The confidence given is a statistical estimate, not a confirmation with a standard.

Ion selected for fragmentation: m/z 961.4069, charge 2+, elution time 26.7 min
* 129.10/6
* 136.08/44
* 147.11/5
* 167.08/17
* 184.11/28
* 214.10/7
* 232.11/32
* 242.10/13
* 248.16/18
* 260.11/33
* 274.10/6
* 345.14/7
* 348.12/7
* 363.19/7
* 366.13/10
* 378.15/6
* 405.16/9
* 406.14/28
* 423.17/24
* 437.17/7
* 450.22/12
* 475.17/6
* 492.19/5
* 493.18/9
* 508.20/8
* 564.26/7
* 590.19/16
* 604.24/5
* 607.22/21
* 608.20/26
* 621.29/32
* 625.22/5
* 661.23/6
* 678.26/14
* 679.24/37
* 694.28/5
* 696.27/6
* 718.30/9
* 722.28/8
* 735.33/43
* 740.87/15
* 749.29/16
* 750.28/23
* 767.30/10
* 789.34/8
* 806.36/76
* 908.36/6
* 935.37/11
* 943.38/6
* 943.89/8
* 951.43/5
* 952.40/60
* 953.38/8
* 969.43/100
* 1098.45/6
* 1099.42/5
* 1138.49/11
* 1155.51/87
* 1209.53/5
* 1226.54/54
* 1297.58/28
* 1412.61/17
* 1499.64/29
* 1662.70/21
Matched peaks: 147.11: y1 +K, 248.16: y2 +T, 363.19: y3 +D, 450.22: y4 +S, 564.26: y5 +N, 621.29: y6 +G, 735.33: y7 +N, 806.36: y8 +A, 969.43: y9 +Y, 1155.51: y10 +W, 1226.54: y11 +A, 1297.58: y12 +A, 1412.61: y13 +D, 1499.64: y14 +S, 1662.70: y15 +Y, 260.11: b2 +QM, 423.17: b3 +Y, 625.22: b5 +SD, 696.27: b6 +A, 767.30: b7 +A, 953.38: b8 +W, 129.10: y1-H2O, 718.30: y7-NH3, 789.34: y8-NH3, 1138.49: y10-NH3, 1209.53: y11-NH3, 242.10: b2-H2O, 405.16: b3-H2O, 406.14: b3-NH3, 492.19: b4-H2O, 493.18: b4-NH3, 607.22: b5-H2O, 608.20: b5-NH3, 678.26: b6-H2O, 679.24: b6-NH3, 749.29: b7-H2O, 750.28: b7-NH3, 935.37: b8-H2O, 1098.45: b9-H2O, 1099.42: b9-NH3, 232.11: a2, 952.40: precursor-H2O++, 274.10: int SDA, 345.14: int SDAA, 348.12: int YSD-H2O, 366.13: int YSD, 437.17: int YSDA, 136.08: immonium Y
ID: QMYSDAAWYANGNSDTK
Confidence: 0.99
PTMs: none
Error: +2.3 ppm
Explained intensity: 87%
Cleavages seen: 15 of 16
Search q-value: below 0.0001
Source protein: Amidohydrolase (Celly_0272, F0RH69)
Neutral mass: 1920.799 Da
Residues the ladder does not order: Q1-M2

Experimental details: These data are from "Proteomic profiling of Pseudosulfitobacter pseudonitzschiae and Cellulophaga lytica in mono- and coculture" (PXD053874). Organisms in this study: Cellulophaga lytica and Pseudosulfitobacter pseudonitzschiae. Recorded for this sample: material: cells from agar colonies; medium: RMAR agar (1.2% agar). Proteins were subjected to digestion with trypsin. The spectra come from Orbitrap Exploris 480, and fragmentation was by HCD.